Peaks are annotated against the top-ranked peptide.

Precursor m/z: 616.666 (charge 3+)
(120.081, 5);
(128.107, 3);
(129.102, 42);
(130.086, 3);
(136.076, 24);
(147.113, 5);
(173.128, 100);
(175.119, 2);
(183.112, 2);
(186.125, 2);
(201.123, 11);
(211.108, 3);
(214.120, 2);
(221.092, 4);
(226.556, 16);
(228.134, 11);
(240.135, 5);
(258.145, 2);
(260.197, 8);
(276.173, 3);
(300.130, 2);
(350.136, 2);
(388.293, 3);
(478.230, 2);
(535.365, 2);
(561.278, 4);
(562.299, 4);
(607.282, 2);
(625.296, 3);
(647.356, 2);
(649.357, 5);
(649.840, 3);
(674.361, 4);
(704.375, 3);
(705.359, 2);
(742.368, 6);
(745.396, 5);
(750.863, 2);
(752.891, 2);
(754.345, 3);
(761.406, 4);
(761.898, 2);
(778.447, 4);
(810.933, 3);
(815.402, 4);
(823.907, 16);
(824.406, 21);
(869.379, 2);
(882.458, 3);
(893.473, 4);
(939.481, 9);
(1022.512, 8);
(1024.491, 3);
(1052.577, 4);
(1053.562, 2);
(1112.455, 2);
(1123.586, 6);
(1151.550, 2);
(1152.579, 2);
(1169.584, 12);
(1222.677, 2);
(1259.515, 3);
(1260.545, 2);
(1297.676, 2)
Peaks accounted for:
175.12	y1 +R
561.28	y6
674.36	y7 +I
745.40	y8 +A
882.46	y9 +H
939.48	y10 +G
1052.58	y11 +L
1123.59	y12 +A
562.30	y12++
1222.68	y13 +V
647.36	y14++ +A
704.38	y16++ +GG
761.41	y17++ +N
810.93	y18++ +V
228.13	b2 +IN
752.89	y17-NH3++
211.11	b2-NH3
Proposed peptides:
#1 INVNGGAVALGHAIGNSGAR | 99%
PTMs: none
Formula: C77H130N28O25
Intensity explained: 16%
Bonds covered: 13 of 19
Measured neutral mass: 1846.976 Da
Residues whose order the peaks leave open: I1-N2, G15-A19
Probably co-isolated: SIYGEKFEDENFKLK, 3+, precursor 616.31. Ions: y1 147.11, b2 201.12, y2 260.20, y3 388.29, y4 535.37, y6 778.45, y7 893.47, y8 1022.51, y9 1169.58, y10 1297.68

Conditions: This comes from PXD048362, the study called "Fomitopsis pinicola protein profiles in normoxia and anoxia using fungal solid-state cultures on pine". Material from Fomitopsis pinicola was analysed. Protein cleavage by trypsin. The instrument was Orbitrap Exploris 480.